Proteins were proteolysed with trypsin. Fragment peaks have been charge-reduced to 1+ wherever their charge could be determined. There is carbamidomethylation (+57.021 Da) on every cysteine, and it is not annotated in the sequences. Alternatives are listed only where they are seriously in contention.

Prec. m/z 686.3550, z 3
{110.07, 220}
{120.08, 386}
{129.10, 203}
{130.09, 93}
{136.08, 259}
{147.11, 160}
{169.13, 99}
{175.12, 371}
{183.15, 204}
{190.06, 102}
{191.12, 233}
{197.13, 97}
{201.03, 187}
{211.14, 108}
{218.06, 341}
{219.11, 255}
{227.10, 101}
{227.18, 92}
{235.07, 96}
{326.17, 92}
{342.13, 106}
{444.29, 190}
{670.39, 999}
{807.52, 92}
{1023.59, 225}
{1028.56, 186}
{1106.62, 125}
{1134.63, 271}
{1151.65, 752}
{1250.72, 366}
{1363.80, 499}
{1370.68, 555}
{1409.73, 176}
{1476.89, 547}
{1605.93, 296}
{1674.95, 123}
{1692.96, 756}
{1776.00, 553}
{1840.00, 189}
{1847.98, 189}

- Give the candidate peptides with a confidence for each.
  GCM[Oxidation]SELLVPLRDPELGVR
ID confidence: 0.99

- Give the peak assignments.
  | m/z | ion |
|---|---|
| 169.13 | int VP-CO |
| 175.12 | y1 |
| 183.15 | int PL-CO |
| 190.06 | a2 |
| 197.13 | int VP |
| 211.14 | int PL |
| 218.06 | b2 |
| 227.10 | int PE |
| 227.18 | int LL |
| 235.07 | int M[Oxidation]S |
| 342.13 | int DPE |
| 444.29 | y4 |
| 670.39 | y6 |
| 1134.63 | y10-NH3 |
| 1151.65 | y10 |
| 1250.72 | y11 |
| 1363.80 | y12 |
| 1476.89 | y13 |
| 1605.93 | y14 |
| 1674.95 | y15-H2O |
| 1692.96 | y15 |
| 1776.00 | y16-CH4SO |
| 1840.00 | y16 |

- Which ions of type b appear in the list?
  b2.

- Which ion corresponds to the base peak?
  m/z 670.39, ion y6, the last 6 residues (PELGVR), charge 1+.

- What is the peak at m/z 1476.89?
  m/z 1476.89 is assigned as y13, that is, the last 13 residues (LLVPLRDPELGVR), charge 1+.